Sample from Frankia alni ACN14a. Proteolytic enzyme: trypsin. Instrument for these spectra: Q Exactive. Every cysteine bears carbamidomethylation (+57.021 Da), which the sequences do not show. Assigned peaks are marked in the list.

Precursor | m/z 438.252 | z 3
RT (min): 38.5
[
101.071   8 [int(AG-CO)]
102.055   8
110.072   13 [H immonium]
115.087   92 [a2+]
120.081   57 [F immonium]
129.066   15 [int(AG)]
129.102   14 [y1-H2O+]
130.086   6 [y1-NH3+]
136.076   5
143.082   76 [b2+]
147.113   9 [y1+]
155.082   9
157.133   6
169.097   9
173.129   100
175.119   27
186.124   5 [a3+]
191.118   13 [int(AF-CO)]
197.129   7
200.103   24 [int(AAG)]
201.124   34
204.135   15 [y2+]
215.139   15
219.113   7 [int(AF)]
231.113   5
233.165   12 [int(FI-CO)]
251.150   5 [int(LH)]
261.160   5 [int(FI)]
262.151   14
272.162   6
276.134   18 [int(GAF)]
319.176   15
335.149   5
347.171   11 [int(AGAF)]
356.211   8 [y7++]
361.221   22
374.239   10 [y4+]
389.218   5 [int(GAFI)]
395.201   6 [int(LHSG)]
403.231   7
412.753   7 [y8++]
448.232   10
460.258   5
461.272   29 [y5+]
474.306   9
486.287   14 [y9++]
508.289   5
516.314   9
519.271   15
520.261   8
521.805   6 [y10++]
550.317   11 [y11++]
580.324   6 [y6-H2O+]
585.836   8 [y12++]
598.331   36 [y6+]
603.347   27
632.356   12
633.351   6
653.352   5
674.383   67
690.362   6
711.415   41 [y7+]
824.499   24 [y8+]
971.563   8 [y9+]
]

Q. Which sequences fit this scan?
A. AAAGAFILHSGLGK
Probability: 99%

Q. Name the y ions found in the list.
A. y1, y2, y4, y5, y6, y7, y8, y9, y10, y11 and y12.

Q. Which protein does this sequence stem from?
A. Membrane protein (FRAAL0925, Q0RS74), residues 17 to 30.

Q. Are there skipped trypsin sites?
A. None present.